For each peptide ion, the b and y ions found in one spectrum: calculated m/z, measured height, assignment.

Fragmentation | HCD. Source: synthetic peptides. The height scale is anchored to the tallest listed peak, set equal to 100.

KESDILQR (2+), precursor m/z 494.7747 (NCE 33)
175.119	13	y1
258.145	6	b2
303.178	7	y2
345.177	1	b3
416.262	12	y3
460.204	4	b4
529.346	29	y4
573.288	2	b5
644.373	13	y5
686.372	2	b6
731.405	100	y6
860.447	99	y7

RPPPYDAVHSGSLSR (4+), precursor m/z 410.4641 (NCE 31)
175.119	5	y1
176.111	4	b3^2
254.161	100	b2
262.151	2	y2
351.214	9	b3
363.682	4	b6^2
372.193	28	y7^2
421.728	4	y8^2
457.246	6	y9^2
462.267	2	y4
514.760	13	y10^2
519.289	15	y5
596.291	5	y11^2
606.321	44	y6
644.818	4	y12^2
726.357	4	b6
743.379	30	y7
842.448	4	y8
913.485	3	y9
1028.512	2	y10

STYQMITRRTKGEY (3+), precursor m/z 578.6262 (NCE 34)
182.081	14	y1
189.087	14	b2
496.240	1	y4
505.773	1	y8^2
562.315	5	y9^2
619.819	2	b10^2
627.835	22	y10^2
683.867	12	b11^2
691.864	63	y11^2
753.389	2	y6
773.396	100	y12^2
776.899	7	b13^2
823.920	14	y13^2